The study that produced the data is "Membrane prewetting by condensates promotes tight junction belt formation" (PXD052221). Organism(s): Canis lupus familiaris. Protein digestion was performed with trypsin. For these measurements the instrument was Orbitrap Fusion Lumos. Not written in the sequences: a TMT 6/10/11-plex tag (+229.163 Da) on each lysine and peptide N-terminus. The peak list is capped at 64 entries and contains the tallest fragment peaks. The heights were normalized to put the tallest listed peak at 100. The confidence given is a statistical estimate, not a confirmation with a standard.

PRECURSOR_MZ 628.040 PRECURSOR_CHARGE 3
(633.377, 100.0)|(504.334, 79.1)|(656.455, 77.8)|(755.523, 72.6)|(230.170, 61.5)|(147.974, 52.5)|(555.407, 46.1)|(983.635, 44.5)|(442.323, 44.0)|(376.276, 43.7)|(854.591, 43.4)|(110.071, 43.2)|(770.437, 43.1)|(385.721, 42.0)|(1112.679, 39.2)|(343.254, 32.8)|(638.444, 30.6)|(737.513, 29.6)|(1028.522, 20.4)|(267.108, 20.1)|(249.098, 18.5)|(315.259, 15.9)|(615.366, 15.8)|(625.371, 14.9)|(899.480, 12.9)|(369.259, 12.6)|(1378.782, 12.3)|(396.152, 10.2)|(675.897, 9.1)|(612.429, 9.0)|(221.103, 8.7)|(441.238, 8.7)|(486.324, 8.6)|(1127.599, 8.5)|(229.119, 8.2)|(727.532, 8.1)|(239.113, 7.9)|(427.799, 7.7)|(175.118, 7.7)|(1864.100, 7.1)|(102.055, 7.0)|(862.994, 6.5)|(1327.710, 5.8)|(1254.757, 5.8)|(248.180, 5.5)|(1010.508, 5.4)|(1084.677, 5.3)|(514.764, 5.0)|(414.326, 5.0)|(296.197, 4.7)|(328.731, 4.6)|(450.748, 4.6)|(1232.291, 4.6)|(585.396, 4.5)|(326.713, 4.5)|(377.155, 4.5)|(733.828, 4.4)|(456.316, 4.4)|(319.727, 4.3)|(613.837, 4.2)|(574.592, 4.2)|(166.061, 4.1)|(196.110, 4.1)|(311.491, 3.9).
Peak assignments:
- 102.055: immonium E
- 110.071: immonium H
- 229.119: internal VE
- 230.170: cleaved tag
- 239.113: internal EH-CO
- 249.098: internal EH-H2O
- 267.108: internal EH
- 315.259: a1
- 343.254: b1
- 376.276: y1
- 385.721: y4^2
- 396.152: internal EEH
- 414.326: a2
- 441.238: y5-H2O^2
- 442.323: b2
- 486.324: y2-H2O
- 504.334: y2
- 514.764: y6^2
- 555.407: b3
- 613.837: y8^2
- 615.366: y3-H2O
- 625.371: b9^2
- 633.377: y3
- 638.444: b4-H2O
- 656.455: b4
- 727.532: a5
- 737.513: b5-H2O
- 755.523: b5
- 770.437: y4
- 854.591: b6
- 899.480: y5
- 983.635: b7
- 1010.508: y6-H2O
- 1028.522: y6
- 1084.677: a8
- 1112.679: b8
- 1127.599: y7
- 1327.710: y9
- 1378.782: b10
Match: IVITVVEEHEQK (almost certain)
Elemental formula: C79[13C]8H146N18[15N]2O25 | Theoretical neutral mass: 1881.0977 Da | Cleavages seen: 11 of 11 | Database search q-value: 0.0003